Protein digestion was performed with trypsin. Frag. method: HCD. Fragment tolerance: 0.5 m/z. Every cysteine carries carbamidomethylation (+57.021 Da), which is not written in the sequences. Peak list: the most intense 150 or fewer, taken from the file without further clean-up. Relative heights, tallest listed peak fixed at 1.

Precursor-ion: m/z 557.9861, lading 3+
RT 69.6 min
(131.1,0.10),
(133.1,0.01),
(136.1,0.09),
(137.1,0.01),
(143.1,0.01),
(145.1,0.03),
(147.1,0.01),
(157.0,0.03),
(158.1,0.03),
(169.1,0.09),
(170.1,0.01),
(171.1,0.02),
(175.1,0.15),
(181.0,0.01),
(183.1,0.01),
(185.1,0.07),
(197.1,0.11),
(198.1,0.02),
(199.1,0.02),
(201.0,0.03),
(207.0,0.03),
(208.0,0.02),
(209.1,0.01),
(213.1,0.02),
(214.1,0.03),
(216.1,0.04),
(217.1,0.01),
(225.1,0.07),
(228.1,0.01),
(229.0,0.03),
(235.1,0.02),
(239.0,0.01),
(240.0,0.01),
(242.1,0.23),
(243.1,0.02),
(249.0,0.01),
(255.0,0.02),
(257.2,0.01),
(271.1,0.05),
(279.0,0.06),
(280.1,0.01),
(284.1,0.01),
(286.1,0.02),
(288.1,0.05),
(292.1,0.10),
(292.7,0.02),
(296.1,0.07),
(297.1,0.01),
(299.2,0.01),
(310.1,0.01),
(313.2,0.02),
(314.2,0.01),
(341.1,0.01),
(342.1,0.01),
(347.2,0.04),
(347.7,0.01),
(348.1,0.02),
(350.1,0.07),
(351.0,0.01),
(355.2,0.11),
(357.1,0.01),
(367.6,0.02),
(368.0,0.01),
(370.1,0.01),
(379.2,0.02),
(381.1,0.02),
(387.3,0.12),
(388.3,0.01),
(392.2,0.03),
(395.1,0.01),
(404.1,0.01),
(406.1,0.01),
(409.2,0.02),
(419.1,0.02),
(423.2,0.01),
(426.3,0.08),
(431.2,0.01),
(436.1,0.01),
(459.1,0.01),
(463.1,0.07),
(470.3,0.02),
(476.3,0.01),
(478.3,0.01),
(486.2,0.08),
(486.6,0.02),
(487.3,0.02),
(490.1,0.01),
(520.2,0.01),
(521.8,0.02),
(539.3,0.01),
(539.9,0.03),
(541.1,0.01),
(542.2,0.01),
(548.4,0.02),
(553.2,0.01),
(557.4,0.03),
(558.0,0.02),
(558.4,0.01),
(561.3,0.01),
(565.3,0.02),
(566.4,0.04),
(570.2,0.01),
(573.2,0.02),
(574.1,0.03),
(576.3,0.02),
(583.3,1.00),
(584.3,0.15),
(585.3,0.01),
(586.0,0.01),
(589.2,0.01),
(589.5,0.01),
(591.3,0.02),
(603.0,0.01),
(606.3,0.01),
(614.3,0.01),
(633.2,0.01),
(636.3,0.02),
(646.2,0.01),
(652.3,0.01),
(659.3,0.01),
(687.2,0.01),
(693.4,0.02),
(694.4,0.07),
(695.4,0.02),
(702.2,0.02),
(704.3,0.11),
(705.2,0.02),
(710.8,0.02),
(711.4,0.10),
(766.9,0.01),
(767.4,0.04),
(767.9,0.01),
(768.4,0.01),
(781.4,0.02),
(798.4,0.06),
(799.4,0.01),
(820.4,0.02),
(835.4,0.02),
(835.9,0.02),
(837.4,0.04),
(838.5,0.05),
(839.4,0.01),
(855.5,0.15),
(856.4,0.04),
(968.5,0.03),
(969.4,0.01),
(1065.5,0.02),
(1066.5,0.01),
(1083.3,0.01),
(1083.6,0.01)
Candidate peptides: {"LQLAYDLGSQPVVLR": "high, 99%"}
Modified residues: none | Chemical formula: C76H126N20O22 | Calculated monoisotopic mass: 1670.9356 Da | Mass error: +0.5 ppm | Explained intensity: 52% | Backbone bonds with an ion: 11 of 14 | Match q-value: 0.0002 | Neutral mass: 1670.936 Da | Order taken from the database: L1-Q2, Y5-D6, P11-V12
Peak annotations: {"136.1": "imm. Y", "175.1": "y1", "214.1": "a2", "225.1": "b2-NH3", "242.1": "b2", "271.1": "y2-NH3", "288.1": "y2", "292.1": "y5 2+", "355.2": "b3", "387.3": "y3", "388.3": "y3 M+1", "426.3": "b4", "583.3": "y5", "584.3": "y5 M+1", "694.4": "y6-NH3", "695.4": "y6-NH3 M+1", "704.3": "b6", "705.2": "b6 M+1", "711.4": "y6", "798.4": "y7", "799.4": "y7 M+1", "837.4": "y8-H2O", "838.5": "y8-NH3", "839.4": "y8-NH3 M+1", "855.5": "y8", "968.5": "y9", "969.4": "y9 M+1"}